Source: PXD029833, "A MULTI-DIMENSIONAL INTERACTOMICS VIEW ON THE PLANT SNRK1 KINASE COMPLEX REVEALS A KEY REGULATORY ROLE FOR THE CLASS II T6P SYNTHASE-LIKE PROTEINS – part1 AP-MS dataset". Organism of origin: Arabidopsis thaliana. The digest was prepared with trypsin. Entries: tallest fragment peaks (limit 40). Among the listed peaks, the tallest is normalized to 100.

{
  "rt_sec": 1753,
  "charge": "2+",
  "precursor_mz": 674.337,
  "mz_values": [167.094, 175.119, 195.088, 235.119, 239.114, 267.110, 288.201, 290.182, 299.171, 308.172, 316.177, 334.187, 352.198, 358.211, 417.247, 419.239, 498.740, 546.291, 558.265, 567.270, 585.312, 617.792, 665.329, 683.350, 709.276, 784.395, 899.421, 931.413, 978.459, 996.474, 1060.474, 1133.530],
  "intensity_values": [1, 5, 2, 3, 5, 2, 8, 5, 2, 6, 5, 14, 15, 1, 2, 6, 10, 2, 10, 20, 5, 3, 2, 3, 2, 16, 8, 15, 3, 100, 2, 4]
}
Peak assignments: 175.119 y1 +R, 288.201 y2 +L, 417.247 y3 +E, 546.291 y4 +E, 683.350 y5 +H, 784.395 y6 +T, 899.421 y7 +D, 996.474 y8 +P, 498.740 y8(2+), 1133.530 y9 +H, 567.270 y9(2+), 617.792 y10(2+) +T, 352.198 b3 +ITH, 665.329 b6 +PDT, 931.413 b8 +HE, 1060.474 b9 +E, 978.459 y8-H2O, 558.265 y9-H2O(2+), 334.187 b3-H2O, 235.119 internal HP, 239.114 internal TH, 267.110 internal HE, 709.276 internal PDTHEE
Shortlist:
1. ITHPDTHEELR, 0.99
Mods: none | Molecular formula: C57H90N18O20 | Share of listed intensity explained: 88% | Backbone bonds with an ion: 10 of 10 | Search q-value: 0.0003 | Measured neutral mass: 1346.659 Da | Order not shown by the fragments: none